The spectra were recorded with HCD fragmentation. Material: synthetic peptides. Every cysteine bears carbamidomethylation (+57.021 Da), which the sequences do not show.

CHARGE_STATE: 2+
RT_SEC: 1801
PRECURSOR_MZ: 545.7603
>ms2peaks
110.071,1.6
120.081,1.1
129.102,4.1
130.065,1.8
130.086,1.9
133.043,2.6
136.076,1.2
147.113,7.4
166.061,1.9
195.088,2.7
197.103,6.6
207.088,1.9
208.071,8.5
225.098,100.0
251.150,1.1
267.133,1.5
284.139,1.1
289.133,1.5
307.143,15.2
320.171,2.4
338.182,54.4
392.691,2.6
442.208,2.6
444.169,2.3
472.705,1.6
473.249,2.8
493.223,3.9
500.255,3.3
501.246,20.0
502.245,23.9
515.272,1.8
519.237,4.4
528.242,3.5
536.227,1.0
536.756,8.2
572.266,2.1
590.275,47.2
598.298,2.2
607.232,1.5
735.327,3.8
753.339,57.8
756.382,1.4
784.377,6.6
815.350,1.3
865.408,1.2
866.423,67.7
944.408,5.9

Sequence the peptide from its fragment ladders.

In neutral form, the 2+ precursor at m/z 545.7603 has a mass of 1089.506 Da.

y series, C-terminal end first, starting from the mass of water plus a proton (19.018):
y1 147.113: +128.095 = K
y2 307.143: +160.030 = C(+57.02)
y3 493.223: +186.080 = W
y4 590.275: +97.052 = P
y5 753.339: +163.064 = Y
y6 866.423: +113.084 = L/I
MH+ minus the last y ion: 224.09 = a gap, perhaps H + S

From the N-terminus, the b series, with one proton (1.007) as its origin:
b2 225.098: +224.091 = a gap, perhaps H + S
b3 338.182: +113.084 = L/I
b4 501.246: +163.064 = Y
b5 598.298: +97.052 = P
b6 784.377: +186.079 = W
b7 944.408: +160.031 = C(+57.02)
End of the b ladder to MH+ - H2O: 128.09 = K

Partial sequence: (224.091 Da)LYPWCK. Mass does not tell L from I, so L stands for either.

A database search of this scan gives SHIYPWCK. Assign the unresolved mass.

224.091 = SH (calculated 224.091)
Calculated mass 1089.507 Da; observed 1089.506 Da.

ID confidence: very high, 99%
What each peak is: 147.11: y1, 307.14: y2, 493.22: y3, 590.28: y4, 753.34: y5, 866.42: y6, 502.25: y7(2+), 225.10: b2, 338.18: b3, 501.25: b4, 598.30: b5, 784.38: b6, 392.69: b6(2+), 944.41: b7, 472.71: b7(2+), 129.10: y1-H2O, 130.09: y1-NH3, 289.13: y2-H2O, 572.27: y4-H2O, 207.09: b2-H2O, 320.17: b3-H2O, 197.10: a2, 473.25: a4, 756.38: a6, 536.76: precursor-H2O(2+), 251.15: internal HI, 284.14: internal PW, 444.17: internal PWC, 607.23: internal YPWC, 110.07: imm. H, 133.04: imm. C(cam), 136.08: imm. Y